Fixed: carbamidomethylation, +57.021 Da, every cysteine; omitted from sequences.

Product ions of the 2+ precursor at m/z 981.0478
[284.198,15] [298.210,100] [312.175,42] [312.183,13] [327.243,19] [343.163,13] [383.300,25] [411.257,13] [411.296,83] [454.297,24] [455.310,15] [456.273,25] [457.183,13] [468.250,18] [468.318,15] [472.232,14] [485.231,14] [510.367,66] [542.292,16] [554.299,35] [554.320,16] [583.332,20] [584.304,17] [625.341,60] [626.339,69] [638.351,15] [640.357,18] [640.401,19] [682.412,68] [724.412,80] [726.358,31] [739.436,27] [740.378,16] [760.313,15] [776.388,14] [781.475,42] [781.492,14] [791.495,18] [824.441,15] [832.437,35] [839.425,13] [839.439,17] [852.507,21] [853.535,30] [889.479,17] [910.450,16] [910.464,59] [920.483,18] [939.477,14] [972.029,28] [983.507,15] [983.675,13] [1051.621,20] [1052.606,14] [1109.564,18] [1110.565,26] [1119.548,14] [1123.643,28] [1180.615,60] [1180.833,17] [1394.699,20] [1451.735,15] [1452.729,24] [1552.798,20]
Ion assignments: 298.210 b3+ | 411.296 b4+ | 724.412 y6+ | 682.412 b7+ | 510.367 b5+ | 1180.615 y11+ | 625.341 y5+ | 910.464 y8+ | 781.475 b8+ | 312.175 y2+ | 832.437 y16++ | 554.299 y4+ | 726.358 y14++ | 972.029 prec-H2O++ | 383.300 a4+ | 1452.729 y14+ 13C | 852.507 b9+ | 1394.699 y13+ | 1051.621 b11+ | 1109.564 y10+ | 839.439 y7+ | 284.198 int. VAI | 1451.735 y14+ | 343.163 int. GDVA
Top candidate: ALLLVGDVAQAADVAIEHR
Match confidence: 99%
Competing matches: none in contention
Molecular formula: C86H145N25O27
Precursor error: +3.5 ppm
Bond coverage: 13 of 18
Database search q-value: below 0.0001
Species: Homo sapiens
Observed mass: 1960.081 Da
Stretches of unproven order: A1-L3, Q10-A11, I16-E17, H18-R19

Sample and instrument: Species of origin: Homo sapiens. Digest: trypsin. Mass spectrometer: autoflex.